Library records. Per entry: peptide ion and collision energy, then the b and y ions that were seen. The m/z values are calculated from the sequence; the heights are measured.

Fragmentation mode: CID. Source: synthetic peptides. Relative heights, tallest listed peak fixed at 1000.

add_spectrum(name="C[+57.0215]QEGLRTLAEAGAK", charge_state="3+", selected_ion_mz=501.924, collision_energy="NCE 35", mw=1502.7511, ms2=[(147.113, 26, "y1"), (218.150, 10, "y2"), (238.129, 2, "y5++"), (273.648, 18, "y6++"), (275.171, 65, "y3"), (289.096, 158, "b2"), (330.190, 11, "y7++"), (346.208, 211, "y4"), (372.677, 68, "b6++"), (418.139, 89, "b3"), (423.200, 112, "b7++"), (458.764, 310, "y9++"), (475.161, 131, "b4"), (475.251, 131, "y5"), (479.742, 201, "b8++"), (515.261, 127, "b9++"), (515.306, 127, "y10++"), (543.817, 688, "y11++"), (546.288, 334, "y6"), (579.782, 139, "b10++"), (588.245, 37, "b5"), (608.338, 1000, "y12++"), (615.301, 51, "b11++"), (643.812, 41, "b12++"), (659.372, 106, "y7"), (672.367, 168, "y13++"), (679.330, 53, "b13++"), (744.346, 44, "b6"), (760.420, 79, "y8"), (845.393, 11, "b7"), (916.521, 14, "y9"), (958.477, 7, "b8"), (1029.515, 10, "b9"), (1029.605, 10, "y10"), (1086.627, 1, "y11"), (1158.557, 1, "b10"), (1229.594, 1, "b11")])

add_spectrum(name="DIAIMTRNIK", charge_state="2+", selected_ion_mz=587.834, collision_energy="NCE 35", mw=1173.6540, ms2=[(229.118, 386, "b2"), (260.197, 31, "y2"), (300.155, 669, "b3"), (316.198, 4, "y5++"), (374.240, 48, "y3"), (381.718, 46, "y6++"), (401.218, 11, "b7++"), (413.239, 207, "b4"), (438.260, 260, "y7++"), (458.239, 47, "b8++"), (473.779, 957, "y8++"), (514.781, 63, "b9++"), (530.321, 978, "y9++"), (530.341, 978, "y4"), (544.280, 59, "b5"), (631.389, 368, "y5"), (645.328, 26, "b6"), (762.429, 1000, "y6"), (801.429, 140, "b7"), (875.513, 337, "y7"), (915.472, 248, "b8"), (946.550, 370, "y8"), (1028.556, 502, "b9"), (1059.634, 1, "y9")])

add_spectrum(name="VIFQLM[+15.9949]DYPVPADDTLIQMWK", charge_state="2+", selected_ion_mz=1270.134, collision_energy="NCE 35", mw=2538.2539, ms2=[(360.228, 3, "b3"), (464.233, 39, "y3"), (488.287, 23, "b4"), (592.291, 113, "y4"), (601.371, 27, "b5"), (659.329, 53, "y11++"), (705.375, 70, "y5"), (748.406, 30, "b6"), (757.390, 4, "y13++"), (818.459, 55, "y6"), (863.433, 54, "b7"), (896.435, 23, "y15++"), (919.507, 35, "y7"), (969.952, 5, "y16++"), (1026.495, 287, "y17++"), (1026.496, 287, "b8"), (1034.534, 23, "y8"), (1123.549, 24, "b9"), (1149.561, 55, "y9"), (1220.598, 12, "y10"), (1220.600, 12, "y20++"), (1222.618, 322, "b10"), (1317.651, 608, "y11"), (1319.670, 1000, "b11"), (1390.708, 20, "b12"), (1416.719, 16, "y12"), (1505.734, 13, "b13"), (1513.772, 300, "y13"), (1620.761, 5, "b14"), (1676.835, 41, "y14"), (1721.809, 4, "b15"), (1791.862, 32, "y15"), (1834.893, 18, "b16"), (1938.898, 6, "y16"), (1947.977, 15, "b17")])

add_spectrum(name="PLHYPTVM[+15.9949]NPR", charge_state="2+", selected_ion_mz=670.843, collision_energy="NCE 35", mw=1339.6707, ms2=[(211.144, 6, "b2"), (272.172, 189, "y2"), (348.203, 134, "b3"), (355.187, 8, "b6++"), (367.187, 7, "y6++"), (386.215, 35, "y3"), (415.713, 10, "y7++"), (478.239, 8, "b8++"), (497.245, 29, "y8++"), (511.266, 385, "b4"), (533.250, 74, "y4"), (535.260, 27, "b9++"), (565.774, 447, "y9++"), (608.319, 29, "b5"), (622.316, 38, "y10++"), (632.318, 20, "y5"), (709.367, 3, "b6"), (733.366, 33, "y6"), (808.435, 42, "b7"), (830.419, 1000, "y7"), (955.471, 11, "b8"), (993.482, 344, "y8"), (1069.514, 104, "b9"), (1130.541, 30, "y9"), (1166.566, 12, "b10")])

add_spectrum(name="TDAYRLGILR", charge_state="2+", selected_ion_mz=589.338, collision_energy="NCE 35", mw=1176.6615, ms2=[(175.119, 32, "y1"), (217.082, 16, "b2"), (286.200, 3, "y5++"), (288.119, 28, "b3"), (288.203, 28, "y2"), (304.145, 10, "b5++"), (364.250, 7, "y6++"), (389.198, 11, "b7++"), (401.287, 14, "y3"), (445.740, 23, "b8++"), (445.782, 23, "y7++"), (451.182, 15, "b4"), (458.309, 67, "y4"), (481.301, 1000, "y8++"), (502.282, 18, "b9++"), (538.814, 37, "y9++"), (571.393, 267, "y5"), (607.283, 33, "b5"), (720.367, 17, "b6"), (727.494, 7, "y6"), (777.389, 12, "b7"), (890.473, 50, "b8"), (890.557, 50, "y7"), (961.594, 2, "y8"), (1003.557, 92, "b9")])

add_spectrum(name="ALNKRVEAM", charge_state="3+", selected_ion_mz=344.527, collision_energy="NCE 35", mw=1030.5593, ms2=[(150.058, 101, "y1"), (185.128, 48, "b2"), (214.137, 1, "b4++"), (221.095, 15, "y2"), (292.187, 3, "b5++"), (299.171, 8, "b3"), (303.157, 5, "y5++"), (350.138, 2, "y3"), (367.205, 1, "y6++"), (406.243, 90, "b7++"), (424.226, 175, "y7++"), (427.266, 4, "b4"), (441.761, 1000, "b8++"), (449.206, 5, "y4"), (480.768, 52, "y8++"), (605.308, 1, "y5"), (682.436, 1, "b6"), (811.478, 1, "b7")])

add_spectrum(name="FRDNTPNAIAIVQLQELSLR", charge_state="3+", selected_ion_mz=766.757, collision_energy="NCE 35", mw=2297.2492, ms2=[(267.127, 2, "b4++"), (288.203, 103, "y2"), (304.177, 5, "b2"), (309.184, 1, "y5++"), (366.177, 4, "b6++"), (373.214, 8, "y6++"), (375.235, 374, "y3"), (419.204, 6, "b3"), (423.199, 6, "b7++"), (458.717, 22, "b8++"), (488.319, 160, "y4"), (493.785, 20, "y8++"), (515.259, 39, "b9++"), (533.247, 29, "b4"), (543.319, 72, "y9++"), (550.778, 101, "b10++"), (607.320, 203, "b11++"), (617.362, 186, "y5"), (634.294, 22, "b5"), (635.380, 61, "y11++"), (656.854, 197, "b12++"), (720.883, 283, "b13++"), (727.440, 62, "y13++"), (731.347, 51, "b6"), (745.420, 396, "y6"), (777.425, 111, "b14++"), (784.462, 19, "y14++"), (832.988, 80, "y15++"), (841.455, 259, "b15++"), (845.390, 25, "b7"), (858.504, 191, "y7"), (883.512, 20, "y16++"), (905.976, 337, "b16++"), (916.427, 34, "b8"), (940.534, 21, "y17++"), (962.518, 1000, "b17++"), (986.563, 247, "y8"), (998.047, 43, "y18++"), (1006.034, 486, "b18++"), (1029.511, 78, "b9"), (1062.576, 249, "b19++"), (1085.631, 143, "y9"), (1100.548, 67, "b10"), (1198.715, 38, "y10"), (1213.632, 49, "b11"), (1269.753, 32, "y11"), (1312.701, 31, "b12"), (1440.759, 6, "b13"), (1553.844, 1, "b14")])

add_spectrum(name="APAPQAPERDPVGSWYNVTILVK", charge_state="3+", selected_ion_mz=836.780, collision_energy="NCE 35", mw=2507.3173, ms2=[(240.134, 16, "b3"), (246.181, 17, "y2"), (287.202, 4, "y5++"), (337.187, 9, "b4"), (359.265, 52, "y3"), (465.246, 37, "b5"), (472.349, 25, "y4"), (475.289, 15, "y8++"), (517.257, 154, "b10++"), (536.283, 85, "b6"), (565.783, 65, "b11++"), (568.329, 63, "y9++"), (573.397, 75, "y5"), (615.317, 118, "b12++"), (633.336, 25, "b7"), (640.356, 34, "y11++"), (643.828, 49, "b13++"), (672.465, 81, "y6"), (687.344, 92, "b14++"), (738.417, 202, "y13++"), (762.378, 110, "b8"), (780.384, 616, "b15++"), (786.508, 188, "y7"), (795.930, 66, "y14++"), (861.915, 39, "b16++"), (873.981, 51, "y15++"), (918.479, 40, "b9"), (918.937, 40, "b17++"), (938.502, 28, "y16++"), (949.572, 311, "y8"), (968.471, 102, "b18++"), (987.028, 750, "y17++"), (1018.995, 38, "b19++"), (1022.547, 434, "y18++"), (1033.506, 115, "b10"), (1075.537, 90, "b20++"), (1086.576, 142, "y19++"), (1130.559, 18, "b11"), (1132.079, 174, "b21++"), (1135.102, 1000, "y20++"), (1135.651, 1000, "y9"), (1170.621, 379, "y21++"), (1181.613, 46, "b22++"), (1222.683, 55, "y10"), (1229.627, 31, "b12"), (1279.704, 175, "y11"), (1286.649, 19, "b13"), (1373.681, 12, "b14"), (1378.773, 22, "y12"), (1475.826, 55, "y13"), (1559.760, 8, "b15"), (1973.049, 1, "y17")])

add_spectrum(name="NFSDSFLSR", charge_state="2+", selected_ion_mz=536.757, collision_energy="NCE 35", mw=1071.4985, ms2=[(175.119, 28, "y1"), (262.119, 358, "b2"), (262.151, 358, "y2"), (305.171, 1, "y5++"), (349.151, 41, "b3"), (362.685, 1, "y6++"), (375.235, 59, "y3"), (406.201, 5, "y7++"), (464.178, 44, "b4"), (479.735, 82, "y8++"), (522.303, 45, "y4"), (551.210, 20, "b5"), (609.336, 76, "y5"), (698.278, 21, "b6"), (724.362, 157, "y6"), (811.362, 1000, "b7"), (811.394, 1000, "y7"), (898.394, 11, "b8"), (958.463, 4, "y8")])

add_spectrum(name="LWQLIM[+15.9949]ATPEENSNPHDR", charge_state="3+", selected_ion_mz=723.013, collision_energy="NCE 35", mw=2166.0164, ms2=[(214.106, 3, "y3++"), (290.146, 3, "y2"), (300.171, 188, "b2"), (319.654, 7, "y5++"), (363.170, 5, "y6++"), (420.191, 7, "y7++"), (427.205, 10, "y3"), (428.229, 163, "b3"), (524.258, 47, "y4"), (541.313, 179, "b4"), (549.234, 8, "y9++"), (597.760, 319, "y10++"), (638.300, 18, "y5"), (648.284, 272, "y11++"), (654.397, 124, "b5"), (683.803, 171, "y12++"), (757.320, 616, "y13++"), (801.433, 65, "b6"), (813.862, 567, "y14++"), (839.375, 21, "y7"), (870.404, 646, "y15++"), (872.470, 88, "b7"), (934.434, 1000, "y16++"), (939.446, 7, "b16++"), (968.418, 10, "y8"), (973.518, 88, "b8"), (1027.473, 20, "y17++"), (1097.461, 7, "y9"), (1194.513, 60, "y10"), (1199.613, 2, "b10"), (1295.561, 15, "y11"), (1328.656, 6, "b11"), (1366.598, 4, "y12"), (1442.698, 4, "b12"), (1513.634, 1, "y13"), (1643.773, 7, "b14")])